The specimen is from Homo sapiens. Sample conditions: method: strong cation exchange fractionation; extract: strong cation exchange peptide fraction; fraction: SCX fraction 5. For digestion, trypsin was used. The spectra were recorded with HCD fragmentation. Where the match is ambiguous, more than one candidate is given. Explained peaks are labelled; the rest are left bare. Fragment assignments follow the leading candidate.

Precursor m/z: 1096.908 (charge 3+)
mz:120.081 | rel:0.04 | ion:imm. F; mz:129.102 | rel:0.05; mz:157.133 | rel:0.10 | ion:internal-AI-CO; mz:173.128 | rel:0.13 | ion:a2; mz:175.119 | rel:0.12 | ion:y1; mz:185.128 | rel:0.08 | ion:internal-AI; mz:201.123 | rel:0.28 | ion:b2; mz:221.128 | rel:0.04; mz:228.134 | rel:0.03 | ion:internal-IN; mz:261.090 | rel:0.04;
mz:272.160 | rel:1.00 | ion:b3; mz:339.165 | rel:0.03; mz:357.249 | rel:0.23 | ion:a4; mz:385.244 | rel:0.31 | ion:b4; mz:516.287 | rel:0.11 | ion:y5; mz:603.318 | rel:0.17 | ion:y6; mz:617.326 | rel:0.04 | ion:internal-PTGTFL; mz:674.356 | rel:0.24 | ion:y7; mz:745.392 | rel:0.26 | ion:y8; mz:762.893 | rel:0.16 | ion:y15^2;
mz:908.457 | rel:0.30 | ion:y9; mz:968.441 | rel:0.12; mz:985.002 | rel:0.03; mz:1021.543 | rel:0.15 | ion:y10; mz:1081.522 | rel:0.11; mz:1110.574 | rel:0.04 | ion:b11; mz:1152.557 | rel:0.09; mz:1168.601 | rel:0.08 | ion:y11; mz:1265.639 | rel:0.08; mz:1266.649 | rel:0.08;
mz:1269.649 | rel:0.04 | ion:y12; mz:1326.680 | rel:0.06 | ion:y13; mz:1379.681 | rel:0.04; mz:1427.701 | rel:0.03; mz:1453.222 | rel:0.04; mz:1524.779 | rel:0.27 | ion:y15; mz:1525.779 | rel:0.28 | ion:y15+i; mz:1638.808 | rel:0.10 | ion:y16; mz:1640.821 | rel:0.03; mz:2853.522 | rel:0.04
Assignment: TVAIPSGENQINQIALNPTGTFLYAASGNAVR with an M+1 precursor
Est. probability: 0.90
Modifications: none
Molecular formula: C144H231N41O47
Calculated monoisotopic mass: 3286.6946 Da
Intensity explained: 84%
Bonds covered: 16 of 31
Protein: Kinesin-like protein KIF21A (KIF21A, Q7Z4S6)
Protein positions: 1444-1475
Organism: Homo sapiens
Observed mass: 3287.702 Da (M+1 peak)